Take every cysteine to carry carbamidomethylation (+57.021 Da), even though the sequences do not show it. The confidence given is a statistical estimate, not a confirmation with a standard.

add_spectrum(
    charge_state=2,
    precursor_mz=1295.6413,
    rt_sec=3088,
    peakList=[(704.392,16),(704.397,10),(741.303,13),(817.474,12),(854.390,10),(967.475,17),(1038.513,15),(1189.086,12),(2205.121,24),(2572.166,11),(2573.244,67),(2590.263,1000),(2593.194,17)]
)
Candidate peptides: {"VDGNPEEILAQNSYNELSQLQTK": 0.90}
PTMs: none; Chemical formula: C110H176N30O42; Intensity explained: 90%; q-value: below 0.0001; Protein: RHS repeat-associated core domain-containing protein (D1632_15395, A0A3M7L9P9); Protein positions: 503-525; Order not fixed by the main ion series: V1-N4, P5-E7, Q11-E16, S18-K23
Assignments: 2590.263 is parent | 2205.121 is y19 | 967.475 is b9 | 704.392 is y6 | 1038.513 is b10 | 741.303 is b7 | 817.474 is y7 | 854.390 is b8

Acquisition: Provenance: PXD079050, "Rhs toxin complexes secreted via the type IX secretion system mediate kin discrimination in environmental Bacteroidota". Derived from Chryseobacterium nematophagum. Conditions of this sample: material: culture supernatant (secreted proteins); genotype: wild type; time: overnight culture; extract: TCA precipitation. The peptides come from proteins digested with trypsin. Spectrometer: timsTOF HT.